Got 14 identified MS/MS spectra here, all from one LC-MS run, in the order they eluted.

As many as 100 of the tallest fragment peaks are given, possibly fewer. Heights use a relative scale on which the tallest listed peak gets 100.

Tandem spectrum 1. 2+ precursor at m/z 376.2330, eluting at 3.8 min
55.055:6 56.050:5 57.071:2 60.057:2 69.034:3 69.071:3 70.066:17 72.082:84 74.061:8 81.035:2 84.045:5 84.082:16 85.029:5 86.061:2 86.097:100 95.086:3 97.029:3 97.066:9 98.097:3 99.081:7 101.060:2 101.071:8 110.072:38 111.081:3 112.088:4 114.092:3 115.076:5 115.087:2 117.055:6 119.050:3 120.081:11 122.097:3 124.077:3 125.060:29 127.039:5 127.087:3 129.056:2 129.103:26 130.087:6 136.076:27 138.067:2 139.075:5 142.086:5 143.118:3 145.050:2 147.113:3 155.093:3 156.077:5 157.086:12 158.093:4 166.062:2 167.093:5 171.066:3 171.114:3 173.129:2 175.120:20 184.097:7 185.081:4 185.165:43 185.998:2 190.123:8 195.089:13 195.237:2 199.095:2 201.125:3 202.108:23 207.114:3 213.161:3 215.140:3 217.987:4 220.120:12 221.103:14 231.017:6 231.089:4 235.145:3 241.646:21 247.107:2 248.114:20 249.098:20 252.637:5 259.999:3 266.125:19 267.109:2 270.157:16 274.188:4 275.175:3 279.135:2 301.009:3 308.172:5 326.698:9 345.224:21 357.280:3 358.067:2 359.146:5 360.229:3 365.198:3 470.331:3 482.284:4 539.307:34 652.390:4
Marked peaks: 72.082 (imm V), 86.097 (imm L/I), 110.072 (imm H), 112.088 (imm R-NH3), 143.118 (int LG-CO), 158.093 (y_1-NH3+), 167.093 (int GH-CO), 171.114 (int LG), 175.120 (y_1+), 185.165 (a_2+), 195.089 (int GH), 213.161 (b_2+), 241.646 (y_4++), 266.125 (int GHA), 270.157 (y_5++), 274.188 (y_2+), 308.172 (int LGH), 326.698 (y_6++), 345.224 (y_3+), 482.284 (y_4+), 539.307 (y_5+), 652.390 (y_6+)
What it could be:
1. VLGHAVR - 99%

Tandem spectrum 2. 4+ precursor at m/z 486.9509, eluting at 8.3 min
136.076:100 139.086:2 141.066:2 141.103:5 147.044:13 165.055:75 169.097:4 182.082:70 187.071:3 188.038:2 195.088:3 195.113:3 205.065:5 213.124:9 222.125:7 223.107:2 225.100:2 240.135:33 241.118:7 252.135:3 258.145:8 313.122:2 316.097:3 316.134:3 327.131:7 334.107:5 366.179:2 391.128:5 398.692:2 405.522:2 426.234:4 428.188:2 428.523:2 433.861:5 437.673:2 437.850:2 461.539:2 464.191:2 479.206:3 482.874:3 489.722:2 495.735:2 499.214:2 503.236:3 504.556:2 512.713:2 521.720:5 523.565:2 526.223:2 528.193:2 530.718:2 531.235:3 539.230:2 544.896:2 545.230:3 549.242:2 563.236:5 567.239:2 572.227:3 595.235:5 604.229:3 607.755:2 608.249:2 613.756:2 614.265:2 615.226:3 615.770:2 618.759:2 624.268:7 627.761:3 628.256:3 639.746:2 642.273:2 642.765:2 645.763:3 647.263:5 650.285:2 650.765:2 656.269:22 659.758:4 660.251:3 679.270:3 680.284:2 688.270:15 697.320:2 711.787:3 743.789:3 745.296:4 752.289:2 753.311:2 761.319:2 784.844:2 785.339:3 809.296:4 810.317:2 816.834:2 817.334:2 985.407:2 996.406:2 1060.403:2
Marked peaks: 136.076 (imm Y), 169.097 (b_3-H2O++), 182.082 (y_1+), 187.071 (int EG), 195.088 (int GH), 205.065 (int M[Oxidation]G), 225.100 (int HS), 240.135 (b_2-H2O+), 241.118 (b_2-NH3+), 258.145 (b_2+), 313.122 (y_2+), 316.097 (int GM[Oxidation]E-H2O), 316.134 (int PAM[Oxidation]), 334.107 (int GM[Oxidation]E), 391.128 (int GM[Oxidation]EG), 426.234 (b_4+), 433.861 (b_13+++), 482.874 (b_14+++), 544.896 (b_16+++), 545.230 (b_16+++ isotope), 567.239 (int PAM[Oxidation]GGH), 650.285 (b_13++), 816.834 (b_16++), 817.334 (b_16++ isotope)
What it could be:
1. KEPAM[Oxidation]GGHGHSHGM[Oxidation]EGMY - 90%

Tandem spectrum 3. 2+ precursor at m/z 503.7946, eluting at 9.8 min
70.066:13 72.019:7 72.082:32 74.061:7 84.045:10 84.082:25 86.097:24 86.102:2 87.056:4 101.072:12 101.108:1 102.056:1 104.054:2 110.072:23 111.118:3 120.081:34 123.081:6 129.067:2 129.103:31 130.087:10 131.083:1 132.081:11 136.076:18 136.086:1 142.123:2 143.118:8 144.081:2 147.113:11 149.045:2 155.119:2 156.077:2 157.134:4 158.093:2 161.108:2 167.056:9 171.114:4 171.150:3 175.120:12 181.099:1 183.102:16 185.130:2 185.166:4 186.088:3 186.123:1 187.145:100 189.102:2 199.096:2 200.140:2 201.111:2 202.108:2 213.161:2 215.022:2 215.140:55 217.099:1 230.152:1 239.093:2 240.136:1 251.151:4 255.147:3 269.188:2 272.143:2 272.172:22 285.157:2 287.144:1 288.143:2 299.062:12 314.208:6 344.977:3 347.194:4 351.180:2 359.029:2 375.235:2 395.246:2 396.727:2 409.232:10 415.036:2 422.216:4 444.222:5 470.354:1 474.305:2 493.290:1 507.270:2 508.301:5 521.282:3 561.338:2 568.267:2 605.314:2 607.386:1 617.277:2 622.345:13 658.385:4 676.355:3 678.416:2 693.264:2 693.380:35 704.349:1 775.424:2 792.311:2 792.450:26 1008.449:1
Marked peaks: 70.066 (imm P), 72.082 (imm V), 74.061 (a_1+), 86.097 (imm L/I), 87.056 (imm N), 110.072 (imm H), 143.118 (int VA-CO), 158.093 (y_1-NH3+), 171.114 (int VA), 175.120 (y_1+), 185.166 (int LV-CO), 186.088 (int AN), 187.145 (a_2+), 213.161 (int LV), 215.140 (b_2+), 255.147 (y_2-NH3+), 272.172 (y_2+), 285.157 (int VAN), 314.208 (b_3+), 347.194 (y_6++), 351.180 (int NVH), 396.727 (y_7++), 409.232 (y_3+), 422.216 (int ANVH), 508.301 (y_4+), 605.314 (y_5-NH3+), 622.345 (y_5+), 676.355 (y_6-NH3+), 693.380 (y_6+), 775.424 (y_7-NH3+), 792.450 (y_7+)
What it could be:
1. TLVANVHPR - 99%

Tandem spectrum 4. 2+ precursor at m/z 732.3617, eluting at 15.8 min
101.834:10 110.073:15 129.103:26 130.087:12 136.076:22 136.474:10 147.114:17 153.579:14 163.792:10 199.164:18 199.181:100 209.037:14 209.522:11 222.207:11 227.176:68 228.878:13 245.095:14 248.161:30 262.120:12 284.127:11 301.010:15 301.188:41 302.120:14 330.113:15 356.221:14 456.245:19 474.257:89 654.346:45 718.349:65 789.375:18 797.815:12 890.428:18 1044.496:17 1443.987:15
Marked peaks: 129.103 (y_1-H2O+), 130.087 (y_1-NH3+), 147.114 (y_1+), 199.181 (a_2+), 227.176 (b_2+), 245.095 (int PM[Oxidation]), 248.161 (y_2+), 356.221 (b_3+), 456.245 (y_4-H2O+), 474.257 (y_4+), 654.346 (y_6-CH4SO+), 718.349 (y_6+), 789.375 (y_7+), 890.428 (y_8+)
What it could be:
1. LLEAM[Oxidation]TAPM[Oxidation]PETK - 99%

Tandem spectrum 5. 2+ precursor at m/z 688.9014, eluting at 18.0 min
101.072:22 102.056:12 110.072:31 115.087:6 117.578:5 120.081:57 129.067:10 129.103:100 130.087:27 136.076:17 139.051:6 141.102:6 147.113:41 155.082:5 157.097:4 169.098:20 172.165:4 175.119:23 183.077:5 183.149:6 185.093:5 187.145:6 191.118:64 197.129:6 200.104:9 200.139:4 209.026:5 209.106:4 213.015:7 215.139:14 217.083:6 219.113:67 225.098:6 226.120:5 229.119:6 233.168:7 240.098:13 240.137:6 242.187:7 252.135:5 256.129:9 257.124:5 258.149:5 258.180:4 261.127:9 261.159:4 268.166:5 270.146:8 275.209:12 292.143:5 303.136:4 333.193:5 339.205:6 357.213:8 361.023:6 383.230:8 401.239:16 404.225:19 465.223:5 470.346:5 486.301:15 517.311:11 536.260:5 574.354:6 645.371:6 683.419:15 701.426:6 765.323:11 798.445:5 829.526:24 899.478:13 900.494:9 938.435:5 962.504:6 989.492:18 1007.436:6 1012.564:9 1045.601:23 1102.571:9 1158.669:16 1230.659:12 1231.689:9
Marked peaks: 102.056 (imm E), 120.081 (imm F), 129.103 (y_1-H2O+), 130.087 (y_1-NH3+), 147.113 (y_1+), 191.118 (a_2+), 219.113 (b_2+), 258.180 (y_2-NH3+), 275.209 (y_2+), 357.213 (y_6-NH3++), 574.354 (y_5+), 829.526 (y_7+), 989.492 (b_9+), 1045.601 (y_9+), 1102.571 (b_10+), 1158.669 (y_10+)
What it could be:
1. AFITDVRGELKK - 99%

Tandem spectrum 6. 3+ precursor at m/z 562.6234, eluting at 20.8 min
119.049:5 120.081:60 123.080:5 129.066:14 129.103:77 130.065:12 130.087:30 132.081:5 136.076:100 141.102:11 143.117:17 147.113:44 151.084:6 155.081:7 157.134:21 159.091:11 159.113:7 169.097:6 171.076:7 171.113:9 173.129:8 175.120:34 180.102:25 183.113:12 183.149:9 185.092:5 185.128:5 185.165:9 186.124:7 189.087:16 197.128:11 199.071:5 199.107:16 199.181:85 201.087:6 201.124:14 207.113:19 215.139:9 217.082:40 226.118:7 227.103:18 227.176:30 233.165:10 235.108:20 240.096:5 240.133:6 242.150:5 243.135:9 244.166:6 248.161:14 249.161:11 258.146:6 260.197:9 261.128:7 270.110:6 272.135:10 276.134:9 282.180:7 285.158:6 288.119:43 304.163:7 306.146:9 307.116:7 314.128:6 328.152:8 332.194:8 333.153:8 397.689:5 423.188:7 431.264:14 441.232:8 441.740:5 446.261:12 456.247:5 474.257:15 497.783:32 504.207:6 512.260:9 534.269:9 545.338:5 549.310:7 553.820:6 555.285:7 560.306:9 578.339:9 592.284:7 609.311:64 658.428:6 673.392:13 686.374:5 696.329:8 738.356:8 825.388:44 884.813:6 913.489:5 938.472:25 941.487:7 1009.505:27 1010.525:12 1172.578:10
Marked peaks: 136.076 (imm Y), 175.120 (y_1+), 199.181 (a_2+), 227.176 (b_2+), 270.110 (int SEA-H2O), 288.119 (int SEA), 304.163 (y_2+), 306.146 (int AYA), 512.260 (y_4+), 592.284 (y_5-NH3+), 609.311 (y_5+), 738.356 (y_6+), 825.388 (y_7+), 938.472 (y_8+), 1009.505 (y_9+), 1172.578 (y_10+)
What it could be:
1. LLSEAYALSEPAHER - 99%

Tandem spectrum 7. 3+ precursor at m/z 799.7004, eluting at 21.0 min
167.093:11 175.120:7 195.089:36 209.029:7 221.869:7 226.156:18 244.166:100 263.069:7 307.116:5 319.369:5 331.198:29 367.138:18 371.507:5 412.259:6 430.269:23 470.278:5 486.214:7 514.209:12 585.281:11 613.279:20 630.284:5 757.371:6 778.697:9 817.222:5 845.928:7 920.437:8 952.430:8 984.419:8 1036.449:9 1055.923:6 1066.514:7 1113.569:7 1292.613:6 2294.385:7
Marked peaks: 167.093 (a_2+), 195.089 (b_2+), 226.156 (y_2-H2O+), 244.166 (y_2+), 263.069 (int M[Oxidation]D), 331.198 (y_3+), 367.138 (b_4+), 412.259 (y_4-H2O+), 430.269 (y_4+), 486.214 (a_5+), 514.209 (b_5+), 585.281 (a_6+), 613.279 (b_6+), 920.437 (y_8-CH4SO+), 984.419 (b_17++)
What it could be:
1. HGGDFVM[Oxidation]ATPDRIEYM[Oxidation]DVSPK - 90%

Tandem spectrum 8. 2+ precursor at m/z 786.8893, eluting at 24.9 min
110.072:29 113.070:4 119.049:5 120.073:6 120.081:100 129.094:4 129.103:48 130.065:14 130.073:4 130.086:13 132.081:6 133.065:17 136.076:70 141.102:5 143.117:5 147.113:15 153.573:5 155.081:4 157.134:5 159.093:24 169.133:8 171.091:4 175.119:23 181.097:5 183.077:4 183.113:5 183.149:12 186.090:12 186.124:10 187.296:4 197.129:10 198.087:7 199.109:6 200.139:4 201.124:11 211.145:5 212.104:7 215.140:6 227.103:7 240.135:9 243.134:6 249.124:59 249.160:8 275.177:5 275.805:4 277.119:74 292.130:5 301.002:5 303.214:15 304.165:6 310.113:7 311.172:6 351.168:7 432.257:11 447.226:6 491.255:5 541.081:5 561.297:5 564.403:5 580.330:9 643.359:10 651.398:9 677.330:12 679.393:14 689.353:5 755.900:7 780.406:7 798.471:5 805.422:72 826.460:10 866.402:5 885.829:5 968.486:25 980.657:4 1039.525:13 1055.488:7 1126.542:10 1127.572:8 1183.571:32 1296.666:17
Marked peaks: 120.081 (imm F), 129.103 (y_1-H2O+), 130.086 (y_1-NH3+), 136.076 (imm Y), 147.113 (y_1+), 215.140 (int EI-CO), 243.134 (int EI), 249.124 (a_2+), 277.119 (b_2+), 303.214 (y_2+), 432.257 (y_3+), 447.226 (b_4+), 561.297 (y_4+), 805.422 (y_6+), 968.486 (y_7+), 1039.525 (y_8+), 1126.542 (y_9+), 1183.571 (y_10+), 1296.666 (y_11+)
What it could be:
1. FEIGSAYPFEERK - 99%

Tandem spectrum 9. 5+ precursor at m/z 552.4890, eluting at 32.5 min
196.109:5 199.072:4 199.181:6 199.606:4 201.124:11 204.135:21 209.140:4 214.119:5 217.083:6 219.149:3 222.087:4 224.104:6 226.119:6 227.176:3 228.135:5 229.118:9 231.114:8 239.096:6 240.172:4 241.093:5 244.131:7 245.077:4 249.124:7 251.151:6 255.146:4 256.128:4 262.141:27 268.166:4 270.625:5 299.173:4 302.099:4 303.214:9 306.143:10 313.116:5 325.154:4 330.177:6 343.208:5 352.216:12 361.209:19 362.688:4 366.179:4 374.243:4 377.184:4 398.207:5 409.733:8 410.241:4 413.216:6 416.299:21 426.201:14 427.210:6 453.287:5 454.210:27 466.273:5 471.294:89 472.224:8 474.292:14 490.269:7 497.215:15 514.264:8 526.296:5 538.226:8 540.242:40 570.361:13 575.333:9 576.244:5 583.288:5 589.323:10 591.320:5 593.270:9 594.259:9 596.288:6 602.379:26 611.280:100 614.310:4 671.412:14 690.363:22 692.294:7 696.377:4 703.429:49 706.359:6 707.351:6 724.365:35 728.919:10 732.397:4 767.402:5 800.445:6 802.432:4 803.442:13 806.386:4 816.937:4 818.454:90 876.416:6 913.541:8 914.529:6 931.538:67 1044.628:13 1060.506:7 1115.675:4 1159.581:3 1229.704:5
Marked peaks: 244.131 (y_2-H2O+), 262.141 (y_2+), 361.209 (y_3+), 410.241 (b_4-H2O+), 474.292 (y_4+), 589.323 (y_5+), 614.310 (b_6+), 690.363 (y_6+), 767.402 (y_13++), 803.442 (y_7+), 816.937 (y_14++), 876.416 (b_8+)
What it could be:
1. ALKDEGFDIHVFDRNTPLTDIVDK - 90%

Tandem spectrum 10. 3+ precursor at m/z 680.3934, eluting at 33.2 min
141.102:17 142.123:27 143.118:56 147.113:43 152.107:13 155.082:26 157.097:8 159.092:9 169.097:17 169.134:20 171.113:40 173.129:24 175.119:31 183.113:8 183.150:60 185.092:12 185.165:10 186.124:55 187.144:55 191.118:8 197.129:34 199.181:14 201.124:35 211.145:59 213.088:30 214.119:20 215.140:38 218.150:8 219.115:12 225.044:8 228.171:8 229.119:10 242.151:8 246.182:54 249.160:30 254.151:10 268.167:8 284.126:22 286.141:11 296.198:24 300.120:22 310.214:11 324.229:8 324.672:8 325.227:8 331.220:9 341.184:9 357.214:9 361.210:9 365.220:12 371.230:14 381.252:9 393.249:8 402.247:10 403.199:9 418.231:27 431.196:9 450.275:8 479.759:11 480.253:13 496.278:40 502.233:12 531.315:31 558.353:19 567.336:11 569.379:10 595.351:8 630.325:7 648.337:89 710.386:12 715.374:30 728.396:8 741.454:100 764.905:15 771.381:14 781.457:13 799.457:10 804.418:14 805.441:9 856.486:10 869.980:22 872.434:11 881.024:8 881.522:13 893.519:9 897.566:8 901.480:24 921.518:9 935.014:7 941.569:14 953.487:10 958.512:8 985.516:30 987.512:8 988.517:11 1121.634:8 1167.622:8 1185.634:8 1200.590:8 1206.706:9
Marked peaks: 147.113 (y_1+), 187.144 (a_2+), 197.129 (b_2-H2O+), 215.140 (b_2+), 228.171 (y_2-H2O+), 246.182 (y_2+), 286.141 (int IGD), 296.198 (b_3-H2O+), 324.229 (int LPL), 361.210 (y_3+), 371.230 (y_7++), 381.252 (int PLIG), 418.231 (y_4+), 496.278 (int PLIGD), 531.315 (y_5+), 569.379 (b_5+), 595.351 (int PLIGDV), 741.454 (y_7+), 781.457 (b_7+), 805.441 (y_15-NH3++), 921.518 (b_9-CH4SO+), 941.569 (y_9+), 985.516 (b_9+), 1121.634 (b_11-CH4SO+), 1167.622 (b_11-H2O+), 1185.634 (b_11+)
What it could be:
1. LTVVRPDGM[Oxidation]ISLPLIGDVK - 99%
Likely co-fragmented peptide: AGSGLATLGIPDSPGVPADFAK (3+, m/z 681.03): 218.150 (y_2+), 365.220 (y_3+), 648.337 (y_6+), 728.396 (b_9+), 901.480 (y_9+), 988.517 (y_10+), 1200.590 (y_12+)

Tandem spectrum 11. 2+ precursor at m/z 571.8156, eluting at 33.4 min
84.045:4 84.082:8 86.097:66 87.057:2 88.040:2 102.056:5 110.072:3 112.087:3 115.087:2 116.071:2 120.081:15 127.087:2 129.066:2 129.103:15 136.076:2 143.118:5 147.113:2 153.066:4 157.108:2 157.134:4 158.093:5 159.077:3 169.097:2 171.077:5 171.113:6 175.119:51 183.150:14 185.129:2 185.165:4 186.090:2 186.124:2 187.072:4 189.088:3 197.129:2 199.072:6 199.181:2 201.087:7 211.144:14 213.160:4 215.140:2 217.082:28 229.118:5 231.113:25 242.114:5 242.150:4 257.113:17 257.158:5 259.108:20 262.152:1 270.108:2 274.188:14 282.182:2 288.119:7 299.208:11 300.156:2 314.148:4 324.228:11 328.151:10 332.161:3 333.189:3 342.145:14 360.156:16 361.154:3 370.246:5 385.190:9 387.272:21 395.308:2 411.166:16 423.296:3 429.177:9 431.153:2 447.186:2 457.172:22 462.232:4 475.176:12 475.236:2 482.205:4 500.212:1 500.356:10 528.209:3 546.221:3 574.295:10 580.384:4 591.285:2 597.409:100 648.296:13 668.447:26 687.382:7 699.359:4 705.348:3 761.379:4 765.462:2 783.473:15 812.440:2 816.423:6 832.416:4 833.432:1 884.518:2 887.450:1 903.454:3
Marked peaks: 84.045 (a_1+), 86.097 (imm L/I), 88.040 (imm D), 112.087 (imm R-NH3), 120.081 (imm F), 157.108 (y_1-H2O+), 158.093 (y_1-NH3+), 159.077 (int DA-CO), 169.097 (int AP), 175.119 (y_1+), 183.150 (int PI-CO), 185.165 (int LV-CO), 187.072 (int DA), 189.088 (int TD-CO), 199.072 (int TD-H2O), 211.144 (int PI), 213.160 (int LV), 217.082 (int TD), 231.113 (a_2+), 257.158 (y_2-NH3+), 259.108 (b_2+), 270.108 (int TDA-H2O), 274.188 (y_2+), 282.182 (int API), 288.119 (int TDA), 299.208 (y_5++), 324.228 (int PIL), 332.161 (a_3+), 342.145 (b_3-H2O+), 360.156 (b_3+), 370.246 (y_3-NH3+), 387.272 (y_3+), 423.296 (int PILV), 457.172 (b_4-H2O+), 500.356 (y_4+), 528.209 (b_5-H2O+), 546.221 (b_5+), 580.384 (y_5-NH3+), 597.409 (y_5+), 668.447 (y_6+), 765.462 (y_7-H2O+), 783.473 (y_7+), 884.518 (y_8+)
What it could be:
1. [Gln->pyro-Glu]-QFTDAPILVR - 99%

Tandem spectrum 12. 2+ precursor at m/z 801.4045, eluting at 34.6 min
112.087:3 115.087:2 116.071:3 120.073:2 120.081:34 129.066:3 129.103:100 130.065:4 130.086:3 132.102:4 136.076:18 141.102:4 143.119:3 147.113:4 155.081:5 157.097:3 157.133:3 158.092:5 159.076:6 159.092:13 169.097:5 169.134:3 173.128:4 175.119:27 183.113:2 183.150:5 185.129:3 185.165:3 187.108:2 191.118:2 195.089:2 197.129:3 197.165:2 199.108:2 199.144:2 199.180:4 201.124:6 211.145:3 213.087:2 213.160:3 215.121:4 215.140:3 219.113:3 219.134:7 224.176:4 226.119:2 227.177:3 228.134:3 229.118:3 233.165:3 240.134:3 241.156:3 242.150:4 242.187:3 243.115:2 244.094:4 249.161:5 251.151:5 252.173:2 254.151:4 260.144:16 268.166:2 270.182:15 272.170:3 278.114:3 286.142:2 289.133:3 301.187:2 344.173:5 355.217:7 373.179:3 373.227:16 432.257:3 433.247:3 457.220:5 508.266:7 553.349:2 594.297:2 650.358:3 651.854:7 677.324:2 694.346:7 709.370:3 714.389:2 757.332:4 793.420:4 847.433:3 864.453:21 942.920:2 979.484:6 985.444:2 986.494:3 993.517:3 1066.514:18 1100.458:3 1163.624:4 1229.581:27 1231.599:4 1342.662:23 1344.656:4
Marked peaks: 112.087 (imm R-NH3), 120.081 (imm F), 136.076 (imm Y), 158.092 (y_1-NH3+), 159.092 (imm W), 175.119 (y_1+), 242.187 (int KL), 243.115 (b_2-NH3+), 260.144 (b_2+), 286.142 (int DAV), 344.173 (y_2-NH3+), 355.217 (b_3-H2O+), 373.227 (b_3+), 508.266 (y_3+), 677.324 (y_4-NH3+), 694.346 (y_4+), 793.420 (y_5+), 847.433 (y_6-NH3+), 864.453 (y_6+), 979.484 (y_7+), 1066.514 (y_8+), 1229.581 (y_9+), 1342.662 (y_10+)
What it could be:
1. MKLYSDAVWFWR - 99%

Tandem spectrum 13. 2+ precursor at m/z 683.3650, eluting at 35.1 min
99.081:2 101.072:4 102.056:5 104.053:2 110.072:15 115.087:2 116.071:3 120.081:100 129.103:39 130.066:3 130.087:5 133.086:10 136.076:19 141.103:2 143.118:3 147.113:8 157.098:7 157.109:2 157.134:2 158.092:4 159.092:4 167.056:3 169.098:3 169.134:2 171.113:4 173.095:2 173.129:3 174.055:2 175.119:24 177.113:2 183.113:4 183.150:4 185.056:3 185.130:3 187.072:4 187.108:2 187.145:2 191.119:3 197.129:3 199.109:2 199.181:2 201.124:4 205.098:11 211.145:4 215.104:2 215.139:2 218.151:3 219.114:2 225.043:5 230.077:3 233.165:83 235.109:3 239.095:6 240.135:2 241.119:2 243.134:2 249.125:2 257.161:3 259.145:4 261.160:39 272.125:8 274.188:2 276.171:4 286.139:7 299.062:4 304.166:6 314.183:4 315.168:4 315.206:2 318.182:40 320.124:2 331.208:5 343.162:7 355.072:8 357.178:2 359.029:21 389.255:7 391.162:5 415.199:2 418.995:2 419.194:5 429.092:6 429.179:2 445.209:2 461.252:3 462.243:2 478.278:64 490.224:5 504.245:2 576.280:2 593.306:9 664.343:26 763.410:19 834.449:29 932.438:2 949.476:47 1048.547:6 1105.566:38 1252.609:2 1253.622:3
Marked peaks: 120.081 (imm F), 129.103 (int GV-CO), 143.118 (int AV-CO), 157.098 (int GV), 157.109 (y_1-H2O+), 158.092 (y_1-NH3+), 171.113 (int AV), 175.119 (y_1+), 187.072 (int DA), 187.108 (int VD-CO), 205.098 (int FG), 215.104 (int VD), 233.165 (a_2+), 257.161 (y_2-NH3+), 261.160 (b_2+), 272.125 (int GVD), 274.188 (y_2+), 286.139 (int VDA), 304.166 (int FGV), 314.183 (y_3-NH3+), 318.182 (b_3+), 320.124 (int DFG), 331.208 (y_3+), 343.162 (int GVDA), 357.178 (int DAVA), 391.162 (int ADFG), 419.194 (int FGVD), 461.252 (y_4-NH3+), 478.278 (y_4+), 576.280 (y_5-NH3+), 593.306 (y_5+), 664.343 (y_6+), 763.410 (y_7+), 834.449 (y_8+), 949.476 (y_9+), 1048.547 (y_10+), 1105.566 (y_11+)
What it could be:
1. LFGVDAVADFGVR - 99%

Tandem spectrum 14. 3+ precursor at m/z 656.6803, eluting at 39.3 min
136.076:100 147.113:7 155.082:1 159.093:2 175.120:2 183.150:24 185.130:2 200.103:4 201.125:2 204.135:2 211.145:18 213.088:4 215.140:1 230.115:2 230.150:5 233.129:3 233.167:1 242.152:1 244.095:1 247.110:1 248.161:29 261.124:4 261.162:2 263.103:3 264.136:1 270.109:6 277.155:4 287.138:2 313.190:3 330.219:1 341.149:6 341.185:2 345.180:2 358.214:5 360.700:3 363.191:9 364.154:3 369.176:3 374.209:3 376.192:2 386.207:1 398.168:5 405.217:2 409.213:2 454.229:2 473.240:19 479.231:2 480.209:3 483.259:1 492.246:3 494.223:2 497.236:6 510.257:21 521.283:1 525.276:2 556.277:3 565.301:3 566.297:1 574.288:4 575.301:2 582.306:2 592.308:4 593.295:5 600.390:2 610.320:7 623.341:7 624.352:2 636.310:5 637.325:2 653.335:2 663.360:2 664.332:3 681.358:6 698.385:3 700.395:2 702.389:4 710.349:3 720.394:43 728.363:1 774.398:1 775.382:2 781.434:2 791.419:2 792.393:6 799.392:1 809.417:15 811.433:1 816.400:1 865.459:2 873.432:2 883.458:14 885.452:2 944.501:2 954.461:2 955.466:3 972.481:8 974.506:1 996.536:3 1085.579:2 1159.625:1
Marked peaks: 136.076 (imm Y), 147.113 (y_1+), 155.082 (int GP), 183.150 (int PI-CO), 185.130 (int LA), 200.103 (int AQ), 211.145 (int PI), 213.088 (int PD), 230.150 (y_2-H2O+), 233.129 (int YP-CO), 233.167 (int IF-CO), 242.152 (int QL), 244.095 (int DQ), 248.161 (y_2+), 261.124 (int YP), 261.162 (int IF), 263.103 (int FD), 270.109 (int GPD), 277.155 (int YL), 313.190 (int QLA), 341.149 (int PDQ), 341.185 (a_4+), 345.180 (y_3-H2O+), 358.214 (int PIF), 360.700 (y_6++), 363.191 (y_3+), 364.154 (int FDT), 369.176 (b_4+), 374.209 (int LYP), 398.168 (int GPDQ), 405.217 (int QYL), 454.229 (int PDQL), 473.240 (int PIFD), 479.231 (b_5-H2O+), 480.209 (b_5-NH3+), 492.246 (y_4-H2O+), 497.236 (b_5+), 510.257 (y_4+), 574.288 (int PIFDT), 592.308 (b_6-H2O+), 593.295 (b_6-NH3+), 610.320 (b_6+), 623.341 (y_5+), 664.332 (b_7-NH3+), 681.358 (b_7+), 702.389 (y_6-H2O+), 720.394 (y_6+), 792.393 (b_8-NH3+), 809.417 (b_8+), 883.458 (y_7+), 954.461 (b_9-H2O+), 955.466 (b_9-H2O+ isotope), 972.481 (b_9+), 996.536 (y_8+)
What it could be:
1. VGPDQLAQYLYPIFDTK - 99%

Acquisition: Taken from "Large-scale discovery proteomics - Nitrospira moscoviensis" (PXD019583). The biological material was derived from Nitrospira moscoviensis. Experimental condition: strain: M-1; genome: NZ_CP011801.1; material: cells; medium: NOB mineral salts medium with nitrite; setting: membrane bioreactor, steady state; extract: membrane protein fraction (DDM solubilised). Cleaved with trypsin. Run on Q Exactive.